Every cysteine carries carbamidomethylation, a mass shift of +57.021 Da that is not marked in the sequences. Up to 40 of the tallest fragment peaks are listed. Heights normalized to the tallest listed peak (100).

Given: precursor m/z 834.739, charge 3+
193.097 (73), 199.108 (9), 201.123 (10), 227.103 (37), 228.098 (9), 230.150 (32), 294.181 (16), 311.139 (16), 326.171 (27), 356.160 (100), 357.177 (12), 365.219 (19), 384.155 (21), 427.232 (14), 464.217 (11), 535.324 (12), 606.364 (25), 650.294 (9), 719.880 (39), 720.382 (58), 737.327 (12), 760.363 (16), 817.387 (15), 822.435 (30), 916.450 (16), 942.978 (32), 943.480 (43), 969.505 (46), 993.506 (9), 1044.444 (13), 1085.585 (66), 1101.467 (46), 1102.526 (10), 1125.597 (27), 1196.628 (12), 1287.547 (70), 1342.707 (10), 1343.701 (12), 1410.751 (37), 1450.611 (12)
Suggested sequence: ADIGCTPGSGKDFAGVFTDAGLAFK (firm)
PTMs: only the fixed ones
Formula: C111H168N28O36S
Calculated mass: 2501.1897 Da
Bond coverage: 12 of 24
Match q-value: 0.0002
Order not fixed by the main ion series: A1-G4, P7-D12, G15-V16, T18-D19, G21-L22, F24-K25
Annotation:
294.181 y2
365.219 y3
535.324 y5
606.364 y6
822.435 y8
969.505 y9
1125.597 y11
1196.628 y12
1343.701 y13
942.978 y19++
993.506 y20++
357.177 b4
427.232 internal-PGSGK
943.480 y19++ isotope

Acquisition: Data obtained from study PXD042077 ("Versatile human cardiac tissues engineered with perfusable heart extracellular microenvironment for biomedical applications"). Origin (species): Sus scrofa domesticus. Proteins were proteolysed with trypsin. MS instrument: Q Exactive HF | fragmentation: HCD.